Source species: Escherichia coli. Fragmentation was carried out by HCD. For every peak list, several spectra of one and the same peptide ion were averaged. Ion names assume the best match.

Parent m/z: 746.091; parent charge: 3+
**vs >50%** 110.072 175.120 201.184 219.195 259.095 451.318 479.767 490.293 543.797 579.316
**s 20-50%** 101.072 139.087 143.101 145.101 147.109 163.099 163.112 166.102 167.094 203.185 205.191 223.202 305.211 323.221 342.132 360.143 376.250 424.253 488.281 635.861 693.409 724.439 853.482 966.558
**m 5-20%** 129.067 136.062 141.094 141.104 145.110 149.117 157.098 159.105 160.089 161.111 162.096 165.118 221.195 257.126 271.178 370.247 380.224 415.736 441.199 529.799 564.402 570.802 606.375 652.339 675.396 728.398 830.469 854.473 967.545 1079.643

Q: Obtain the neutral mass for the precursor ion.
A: 2235.251 Da, calculated as (m/z − 1.00728) × 3.

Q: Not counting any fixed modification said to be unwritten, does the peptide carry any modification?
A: Yes, the peptide has an iTRAQ 8-plex tag on the N-terminus, carbamidomethylation on C12 and an iTRAQ 8-plex tag on K14.

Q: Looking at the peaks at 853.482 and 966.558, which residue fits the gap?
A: A difference of 113.076 is observed; it matches leucine or isoleucine (L/I), residue mass 113.084.

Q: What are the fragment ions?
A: y1 at 451.318, y2 at 564.402, y3 at 724.439, y4 at 853.482, y5 at 966.558, y6 at 1079.643, b3 at 606.375, b4 at 693.409, b5 at 830.469, b5++ at 415.736, b6++ at 479.767, b7++ at 543.797, b8++ at 579.316, b9++ at 635.861, b4-H2O at 675.396, b8-NH3++ at 570.802, Imm-Q at 101.072, Imm-H at 110.072, intact tag at 305.211, y4 M+1 at 854.473, y5 M+1 at 967.545

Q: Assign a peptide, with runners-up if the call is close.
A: [iTRAQ8plex]-TTVSHQQALLEC[Carbamidomethyl]LK[iTRAQ8plex] (confidence 0.99)

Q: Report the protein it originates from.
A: Divalent-cation tolerance protein CutA (cutA, P69488), residues 68 to 81.

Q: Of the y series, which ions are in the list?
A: y1, y2, y3, y4, y5 and y6.

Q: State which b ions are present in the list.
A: b3, b4, b5, b6, b7, b8 and b9.

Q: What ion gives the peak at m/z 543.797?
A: m/z 543.797 is b7++: the first 7 residues (TTVSHQQ), charge 2+.